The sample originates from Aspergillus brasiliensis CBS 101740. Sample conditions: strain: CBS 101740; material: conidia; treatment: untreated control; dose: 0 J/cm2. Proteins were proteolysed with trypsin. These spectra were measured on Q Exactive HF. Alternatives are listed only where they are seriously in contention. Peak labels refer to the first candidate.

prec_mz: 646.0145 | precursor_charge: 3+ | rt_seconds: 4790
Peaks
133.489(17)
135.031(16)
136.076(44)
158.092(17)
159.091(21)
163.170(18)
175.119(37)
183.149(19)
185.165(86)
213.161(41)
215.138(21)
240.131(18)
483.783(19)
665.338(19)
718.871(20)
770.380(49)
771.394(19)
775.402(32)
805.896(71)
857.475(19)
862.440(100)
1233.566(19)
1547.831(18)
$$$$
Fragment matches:
158.092 y1-NH3
175.119 y1
185.165 a2
213.161 b2
483.783 y7²⁺
770.380 y12²⁺
805.896 y13²⁺
862.440 y14²⁺
What it could be:
1) LVIATNENDILDRFFR | good
Monoisotopic mass: 1935.0214 Da
Explained intensity: 57%
Cleavages seen: 5 of 15
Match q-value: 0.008
Species: Aspergillus brasiliensis
Precursor neutral mass: 1935.022 Da
Order taken from the database: L1-V2, T5-D9, I10-F15